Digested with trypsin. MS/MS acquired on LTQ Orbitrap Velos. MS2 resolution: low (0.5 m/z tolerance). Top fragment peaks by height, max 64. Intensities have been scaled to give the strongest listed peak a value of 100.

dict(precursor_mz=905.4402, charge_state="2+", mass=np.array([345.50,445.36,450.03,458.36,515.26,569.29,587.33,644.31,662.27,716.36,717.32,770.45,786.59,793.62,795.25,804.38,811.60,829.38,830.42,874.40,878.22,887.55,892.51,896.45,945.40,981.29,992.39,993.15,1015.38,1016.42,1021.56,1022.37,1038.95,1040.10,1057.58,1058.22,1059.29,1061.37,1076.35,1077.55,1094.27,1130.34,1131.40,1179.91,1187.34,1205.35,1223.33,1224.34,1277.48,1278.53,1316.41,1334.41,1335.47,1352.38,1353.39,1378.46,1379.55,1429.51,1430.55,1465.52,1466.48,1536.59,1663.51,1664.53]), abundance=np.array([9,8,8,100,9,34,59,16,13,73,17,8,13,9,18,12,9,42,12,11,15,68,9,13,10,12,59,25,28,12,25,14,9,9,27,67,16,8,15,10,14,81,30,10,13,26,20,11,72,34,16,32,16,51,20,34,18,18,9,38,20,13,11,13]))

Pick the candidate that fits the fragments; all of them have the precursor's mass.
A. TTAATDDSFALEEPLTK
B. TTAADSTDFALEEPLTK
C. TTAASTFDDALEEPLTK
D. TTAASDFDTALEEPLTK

Best fit: C
Totals of matched b and y ions: 13 for A, 13 for B, 18 for C and 14 for D.

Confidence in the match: 0.99
Identified fragments:
- 458.36: y4
- 1130.34: y10
- 716.36: y6
- 1277.48: y11
- 587.33: y5
- 1352.38: b13
- 829.38: y7
- 1465.52: y13
- 1278.53: y11 M+1
- 1378.46: y12
- 1334.41: b13-H2O
- 1131.40: y10 M+1
- 1015.38: y9
- 1205.35: b12-H2O
- 1353.39: b13 M+1
- 1223.33: b12
- 1466.48: y13 M+1
- 1379.55: y12 M+1
- 795.25: b8
- 717.32: y6 M+1
- 1335.47: b13-H2O M+1
- 1076.35: b11-H2O
- 1094.27: b11
- 662.27: b7-H2O
- 896.45: precursor-H2O^2+
- 1664.53: b16 M+1
- 1536.59: y14
- 981.29: b10
- 804.38: y15^2+
- 830.42: y7 M+1
- 1016.42: y9 M+1
- 1224.34: b12 M+1
- 1663.51: b16
- 1077.55: b11-H2O M+1
- 515.26: b6-H2O